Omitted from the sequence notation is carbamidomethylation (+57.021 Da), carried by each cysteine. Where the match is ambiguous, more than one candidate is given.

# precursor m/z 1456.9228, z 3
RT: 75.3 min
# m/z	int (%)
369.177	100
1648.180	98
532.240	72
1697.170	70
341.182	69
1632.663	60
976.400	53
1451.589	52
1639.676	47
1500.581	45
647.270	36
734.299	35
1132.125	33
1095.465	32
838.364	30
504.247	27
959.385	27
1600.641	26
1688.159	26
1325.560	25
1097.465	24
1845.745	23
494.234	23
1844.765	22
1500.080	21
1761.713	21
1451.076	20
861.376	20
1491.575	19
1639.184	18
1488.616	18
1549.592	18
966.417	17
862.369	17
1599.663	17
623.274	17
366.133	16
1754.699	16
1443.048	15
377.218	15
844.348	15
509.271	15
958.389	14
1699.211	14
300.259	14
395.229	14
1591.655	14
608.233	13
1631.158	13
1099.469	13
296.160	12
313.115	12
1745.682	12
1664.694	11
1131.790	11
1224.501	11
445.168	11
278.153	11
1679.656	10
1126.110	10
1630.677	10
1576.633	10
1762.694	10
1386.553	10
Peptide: (pyro)-QSGLYDSQNPPTVNNCAQDRES(ph)PDGSYTEEQSQESEMK
Confidence: 0.98
Modifications: cyclisation to pyroglutamate on the N-terminus and phosphorylation on S22
Calculated monoisotopic mass: 4367.7380 Da
Precursor mass error: +2.0 ppm
Intensity explained: 76%
Backbone bonds with an ion: 20 of 37
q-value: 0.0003
Source protein: Formin-binding protein 1 (FNBP1, Q96RU3)
Location: 496-533
Species: Homo sapiens
Interpreted peaks:
ion	m/z
y(2)	278.15
internal PPT	296.16
a(4)	341.18
b(4)	369.18
internal PPTV	395.23
internal DSQN	445.17
y(4)	494.23
a(5)	504.25
internal PPTVN	509.27
b(5)	532.24
y(5)	623.27
b(6)	647.27
b(7)	734.30
y(7)	838.36
b(8)-H2O	844.35
b(8)	862.37
b(9)-H2O	958.39
b(9)-NH3	959.39
y(8)	966.42
b(9)	976.40
y(9)	1095.47
y(10)	1224.50
y(11)	1325.56
y(24)^2	1443.05
y(25)-H3PO4^2	1451.08
y(25)-H3PO4^2+i	1451.59
y(12)	1488.62
y(25)-NH3^2	1491.58
y(25)^2	1500.08
y(25)^2+i	1500.58
y(26)^2	1549.59
y(28)-H3PO4^2	1599.66
y(14)	1632.66
y(28)-H2O^2	1639.68
y(29)-H3PO4^2	1648.18
y(29)-H2O^2	1688.16
y(29)^2	1697.17
y(30)-NH3^2	1745.68
y(16)	1844.77

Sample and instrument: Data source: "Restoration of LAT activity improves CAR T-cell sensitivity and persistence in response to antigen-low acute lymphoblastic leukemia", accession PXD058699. Sample: Homo sapiens. The protease here was trypsin. Instrument: Q Exactive HF-X; fragmentation: HCD.